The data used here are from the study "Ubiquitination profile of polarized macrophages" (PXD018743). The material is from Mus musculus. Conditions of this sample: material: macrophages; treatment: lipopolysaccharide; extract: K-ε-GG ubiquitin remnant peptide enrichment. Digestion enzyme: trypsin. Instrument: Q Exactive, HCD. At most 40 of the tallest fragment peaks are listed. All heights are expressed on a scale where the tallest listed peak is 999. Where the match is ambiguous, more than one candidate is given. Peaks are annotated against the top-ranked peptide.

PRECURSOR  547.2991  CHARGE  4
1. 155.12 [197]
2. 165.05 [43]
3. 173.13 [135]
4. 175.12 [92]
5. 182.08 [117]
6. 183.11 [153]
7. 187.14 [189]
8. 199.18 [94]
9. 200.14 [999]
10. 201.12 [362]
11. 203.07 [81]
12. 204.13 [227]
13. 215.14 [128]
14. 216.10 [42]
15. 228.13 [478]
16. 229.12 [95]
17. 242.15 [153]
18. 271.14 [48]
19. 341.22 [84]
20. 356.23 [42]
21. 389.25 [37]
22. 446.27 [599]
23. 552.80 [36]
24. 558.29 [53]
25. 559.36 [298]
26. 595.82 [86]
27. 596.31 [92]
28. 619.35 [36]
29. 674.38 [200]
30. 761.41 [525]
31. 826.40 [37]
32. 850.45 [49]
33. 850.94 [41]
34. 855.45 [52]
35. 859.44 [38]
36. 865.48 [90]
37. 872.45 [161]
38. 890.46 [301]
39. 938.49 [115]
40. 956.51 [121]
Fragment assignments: 187.14 (internal TL-CO), 200.14 (a2), 201.12 (internal DI-CO), 203.07 (internal SD), 204.13 (y2), 215.14 (internal TL), 228.13 (b2), 229.12 (internal DI), 242.15 (internal IQ), 341.22 (b3), 356.23 (internal IK(+114.04)), 446.27 (y3), 552.80 (y9++), 558.29 (internal SDIK(+114.04)), 559.36 (y4), 674.38 (y5), 761.41 (y6), 850.45 (y14-H2O++), 850.94 (y14-NH3++), 859.44 (y14++), 872.45 (y7-H2O), 890.46 (y7)
Proposed sequence: NIIQQDKLETLESDIK(+114.04)GK
ID confidence: 99%
Modified residues: a diglycine remnant of ubiquitin on K16; Formula: C93H160N26O34; Monoisotopic mass: 2185.1590 Da; Matched intensity: 76%; Protein match: Phosphatidylinositol 4-phosphate 3-kinase C2 domain-containing subunit alpha (Pik3c2a, Q61194); Residues: 857-874; Observed mass: 2185.167 Da; Residues whose order the peaks leave open: N1-I2, Q5-E9, T10-L11, G17-K18